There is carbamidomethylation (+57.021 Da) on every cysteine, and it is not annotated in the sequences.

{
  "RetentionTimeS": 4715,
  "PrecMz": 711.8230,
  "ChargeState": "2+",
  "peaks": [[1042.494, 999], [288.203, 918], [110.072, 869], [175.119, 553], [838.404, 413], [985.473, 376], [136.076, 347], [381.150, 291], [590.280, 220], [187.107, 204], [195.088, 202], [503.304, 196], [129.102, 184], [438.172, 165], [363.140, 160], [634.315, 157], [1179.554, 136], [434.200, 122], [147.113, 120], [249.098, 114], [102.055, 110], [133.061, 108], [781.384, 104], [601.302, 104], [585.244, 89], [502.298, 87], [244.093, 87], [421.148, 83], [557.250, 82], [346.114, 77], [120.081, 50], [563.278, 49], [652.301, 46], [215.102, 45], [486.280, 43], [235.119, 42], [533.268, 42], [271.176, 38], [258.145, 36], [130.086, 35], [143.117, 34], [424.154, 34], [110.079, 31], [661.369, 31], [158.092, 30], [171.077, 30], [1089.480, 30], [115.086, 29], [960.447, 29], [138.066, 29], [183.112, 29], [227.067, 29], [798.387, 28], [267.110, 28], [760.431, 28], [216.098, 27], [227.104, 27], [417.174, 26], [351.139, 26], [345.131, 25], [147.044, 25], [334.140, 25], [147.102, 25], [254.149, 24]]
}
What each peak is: {"175.12": "y1", "434.20": "y4", "533.27": "y5", "634.32": "y6", "781.38": "y7", "838.40": "y8", "985.47": "y9", "1042.49": "y10", "1179.55": "y11", "590.28": "y11++", "244.09": "b2", "381.15": "b3", "438.17": "b4", "585.24": "b5", "158.09": "y1-NH3", "417.17": "y4-NH3", "227.07": "b2-NH3", "363.14": "b3-H2O", "421.15": "b4-NH3", "216.10": "a2", "557.25": "a5", "187.11": "int(VS)", "195.09": "int(HG)", "110.07": "imm. H", "120.08": "imm. F"}
Peptide call: DQHGFGFTVSGDR
Chance of being right: 99%
Modified residues: none
Precursor mass error: -0.7 ppm
Matched intensity: 63%
Source protein: Rho guanine nucleotide exchange factor 11 (Arhgef11, Q68FM7)
Taxon: Mus musculus

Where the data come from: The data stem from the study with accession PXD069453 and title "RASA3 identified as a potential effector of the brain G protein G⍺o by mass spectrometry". Sample from Mus musculus. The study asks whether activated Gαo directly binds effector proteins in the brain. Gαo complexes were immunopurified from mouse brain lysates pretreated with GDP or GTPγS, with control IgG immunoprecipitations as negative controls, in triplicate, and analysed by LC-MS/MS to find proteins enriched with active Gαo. The sample: material: whole brain lysate immunoprecipitate; treatment: control IgG IP; extract: gel plug in-gel tryptic digest. Peptides were generated by digestion with trypsin. Data acquired on Q Exactive Plus.